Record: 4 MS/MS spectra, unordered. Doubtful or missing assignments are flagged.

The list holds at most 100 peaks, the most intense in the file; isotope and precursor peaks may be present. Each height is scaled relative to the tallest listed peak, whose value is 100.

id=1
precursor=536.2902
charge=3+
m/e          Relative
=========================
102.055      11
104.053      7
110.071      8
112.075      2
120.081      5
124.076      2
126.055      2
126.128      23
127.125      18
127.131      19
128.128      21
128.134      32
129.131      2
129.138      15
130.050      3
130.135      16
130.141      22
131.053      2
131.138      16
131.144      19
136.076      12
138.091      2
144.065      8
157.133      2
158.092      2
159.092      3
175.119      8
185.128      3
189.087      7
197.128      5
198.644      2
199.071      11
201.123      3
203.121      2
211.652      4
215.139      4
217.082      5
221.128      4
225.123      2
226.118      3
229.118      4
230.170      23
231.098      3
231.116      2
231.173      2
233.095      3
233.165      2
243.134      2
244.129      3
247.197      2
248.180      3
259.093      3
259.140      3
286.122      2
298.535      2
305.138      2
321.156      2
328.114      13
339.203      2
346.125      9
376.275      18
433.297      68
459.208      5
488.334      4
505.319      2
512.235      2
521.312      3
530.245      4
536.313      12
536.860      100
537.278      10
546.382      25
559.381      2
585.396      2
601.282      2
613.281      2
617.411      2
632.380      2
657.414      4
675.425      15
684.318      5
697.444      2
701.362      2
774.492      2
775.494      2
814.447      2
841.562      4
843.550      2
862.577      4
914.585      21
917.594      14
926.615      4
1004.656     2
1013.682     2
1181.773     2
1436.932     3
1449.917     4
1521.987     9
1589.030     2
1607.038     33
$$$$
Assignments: 376.275 y1 +K[TMT6plex], 433.297 y2 +G, 546.382 y3 +L, 675.425 y4 +E, 774.492 y5 +V, 217.082 b2 +DT, 346.125 b3 +E, 459.208 b4 +L, 530.245 b5 +A, 601.282 b6 +A, 657.414 y4-H2O, 199.071 b2-H2O, 328.114 b3-H2O, 512.235 b5-H2O, 684.318 b7-H2O, 189.087 a2, 226.118 internal AAT-H2O, 244.129 internal AAT, 102.055 E immonium, 104.053 M immonium, 230.170 intact tag, 126.128 reporter ion, 127.125 reporter ion, 127.131 reporter ion, 128.128 reporter ion, 128.134 reporter ion, 129.131 reporter ion, 129.138 reporter ion, 130.135 reporter ion, 130.141 reporter ion, 131.138 reporter ion, 131.144 reporter ion, 231.173 intact tag M+1
Best hit: DTELAATMVELGK[TMT6plex] - 0.99
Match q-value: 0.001
Protein match: PDZ domain-containing protein GIPC1 (GIPC1, O14908)

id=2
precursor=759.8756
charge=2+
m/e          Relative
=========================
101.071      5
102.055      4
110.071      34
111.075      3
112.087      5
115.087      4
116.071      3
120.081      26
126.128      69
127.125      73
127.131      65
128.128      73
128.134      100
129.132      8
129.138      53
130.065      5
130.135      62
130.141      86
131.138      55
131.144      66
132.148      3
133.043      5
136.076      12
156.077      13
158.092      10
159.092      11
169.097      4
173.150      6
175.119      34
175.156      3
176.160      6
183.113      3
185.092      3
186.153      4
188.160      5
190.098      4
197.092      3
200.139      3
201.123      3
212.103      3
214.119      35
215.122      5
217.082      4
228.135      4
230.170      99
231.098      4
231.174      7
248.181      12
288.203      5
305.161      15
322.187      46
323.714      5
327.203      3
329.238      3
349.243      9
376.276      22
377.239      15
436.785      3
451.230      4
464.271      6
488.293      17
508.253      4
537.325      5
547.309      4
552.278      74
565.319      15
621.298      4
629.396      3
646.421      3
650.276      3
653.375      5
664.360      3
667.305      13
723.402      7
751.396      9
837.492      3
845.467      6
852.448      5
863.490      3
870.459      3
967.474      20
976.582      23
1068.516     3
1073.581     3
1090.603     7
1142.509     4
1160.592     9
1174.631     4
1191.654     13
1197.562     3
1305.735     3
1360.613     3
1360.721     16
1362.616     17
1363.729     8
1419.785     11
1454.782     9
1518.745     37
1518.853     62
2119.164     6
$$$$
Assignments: 175.119 y1 +R, 322.187 y2 +F, 451.230 y3 +E, 552.278 y4 +T, 667.305 y5 +N[Deamidated], 1142.509 y9, 377.239 b1 +[TMT6plex]-F, 464.271 b2 +S, 565.319 b3 +T, 751.396 b4 +W, 852.448 b5 +T, 967.474 b6 +N[Deamidated], 1068.516 b7 +T, 1197.562 b8 +E, 158.092 y1-NH3, 305.161 y2-NH3, 650.276 y5-NH3, 547.309 b3-H2O, 349.243 a1, 537.325 a3, 723.402 a4, 1518.745 prec, 102.055 E immonium, 112.087 R-NH3 immonium, 120.081 F immonium, 159.092 W immonium, 230.170 intact tag, 126.128 reporter ion, 127.125 reporter ion, 127.131 reporter ion, 128.128 reporter ion, 128.134 reporter ion, 129.132 reporter ion, 129.138 reporter ion, 130.135 reporter ion, 130.141 reporter ion, 131.138 reporter ion, 131.144 reporter ion, 132.148 reporter ion M+1, 231.174 intact tag M+1
Best hit: [TMT6plex]-FSTWTN[Deamidated]TEFR - 0.99
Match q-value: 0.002
Protein match: Epoxide hydrolase 1 (EPHX1, P07099)

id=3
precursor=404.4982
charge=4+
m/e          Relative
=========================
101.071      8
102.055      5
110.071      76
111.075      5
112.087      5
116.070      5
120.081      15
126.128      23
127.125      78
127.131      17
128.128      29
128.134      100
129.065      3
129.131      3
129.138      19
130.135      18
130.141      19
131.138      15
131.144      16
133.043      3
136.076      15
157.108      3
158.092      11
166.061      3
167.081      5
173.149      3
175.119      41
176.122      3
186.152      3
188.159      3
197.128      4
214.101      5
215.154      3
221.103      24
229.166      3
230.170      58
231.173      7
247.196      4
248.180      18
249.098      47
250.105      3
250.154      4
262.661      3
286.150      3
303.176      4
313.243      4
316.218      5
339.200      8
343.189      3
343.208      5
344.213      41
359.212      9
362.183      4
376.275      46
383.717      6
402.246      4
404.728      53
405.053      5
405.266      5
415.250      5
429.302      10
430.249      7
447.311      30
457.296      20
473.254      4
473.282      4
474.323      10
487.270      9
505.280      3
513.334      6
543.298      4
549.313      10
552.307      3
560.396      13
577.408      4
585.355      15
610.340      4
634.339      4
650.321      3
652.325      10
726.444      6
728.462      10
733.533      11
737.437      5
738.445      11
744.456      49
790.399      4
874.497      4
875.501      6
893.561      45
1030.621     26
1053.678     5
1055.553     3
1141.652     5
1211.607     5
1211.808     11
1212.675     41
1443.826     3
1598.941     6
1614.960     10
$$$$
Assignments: 376.275 y1 +K[TMT6plex], 733.533 y2 +K[TMT6plex], 893.561 y3 +C[Carbamidomethyl], 1030.621 y4 +H, 344.213 b1 +[TMT6plex]-N, 457.296 b2 +I, 585.355 b3 +Q, 1141.652 y5-NH3, 316.218 a1, 429.302 a2, 1614.960 prec, 101.071 Q immonium, 110.071 H immonium, 133.043 C(cam) immonium, 230.170 intact tag, 126.128 reporter ion, 127.125 reporter ion, 127.131 reporter ion, 128.128 reporter ion, 128.134 reporter ion, 129.131 reporter ion, 129.138 reporter ion, 130.135 reporter ion, 130.141 reporter ion, 131.138 reporter ion, 131.144 reporter ion, 111.075 H immonium M+1, 231.173 intact tag M+1
Best hit: [TMT6plex]-NIQHC[Carbamidomethyl]K[TMT6plex]K[TMT6plex] - 0.99
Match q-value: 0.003
Protein match: Alpha-1-antitrypsin (SERPINA1, P01009)

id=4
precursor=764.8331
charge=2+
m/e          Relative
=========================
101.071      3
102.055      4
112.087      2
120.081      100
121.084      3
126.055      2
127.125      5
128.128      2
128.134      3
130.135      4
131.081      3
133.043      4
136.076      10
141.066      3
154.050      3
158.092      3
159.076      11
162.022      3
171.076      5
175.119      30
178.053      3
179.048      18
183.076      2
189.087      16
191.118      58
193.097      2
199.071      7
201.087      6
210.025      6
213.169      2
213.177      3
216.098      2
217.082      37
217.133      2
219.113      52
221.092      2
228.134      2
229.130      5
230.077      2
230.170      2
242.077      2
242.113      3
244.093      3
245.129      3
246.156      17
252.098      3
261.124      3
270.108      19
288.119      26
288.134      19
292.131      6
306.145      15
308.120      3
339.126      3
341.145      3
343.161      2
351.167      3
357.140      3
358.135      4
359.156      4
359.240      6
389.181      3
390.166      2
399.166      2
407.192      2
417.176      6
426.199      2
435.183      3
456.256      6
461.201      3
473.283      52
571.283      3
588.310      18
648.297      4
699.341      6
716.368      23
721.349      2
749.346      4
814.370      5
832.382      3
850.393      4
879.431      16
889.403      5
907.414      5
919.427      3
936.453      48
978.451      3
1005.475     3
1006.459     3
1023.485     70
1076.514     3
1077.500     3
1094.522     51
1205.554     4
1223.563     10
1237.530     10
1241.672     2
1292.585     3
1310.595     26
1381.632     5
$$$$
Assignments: 179.048 y1 +C[Carbamidomethyl], 292.131 y2 +I, 648.297 b4, 749.346 b5 +T, 850.393 b6 +T, 907.414 b7 +G, 978.451 b8 +A, 1237.530 b11 +GSD, 832.382 b6-H2O, 889.403 b7-H2O, 721.349 a5, 133.043 C(cam) immonium, 230.170 intact tag, 127.125 reporter ion, 128.128 reporter ion, 128.134 reporter ion, 130.135 reporter ion
Best hit: [TMT6plex]-GSC[Carbamidomethyl]NTTGAGSDIC[Carbamidomethyl] - 0.75 / another sequence or form - 0.25

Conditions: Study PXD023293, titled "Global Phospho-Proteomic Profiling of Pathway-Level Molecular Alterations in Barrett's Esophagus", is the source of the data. This one is from Homo sapiens. For digestion, trypsin was used. The peptides were measured on Q Exactive HF-X. Processing: isotope clusters collapsed and converted to charge 1; other peaks left as measured.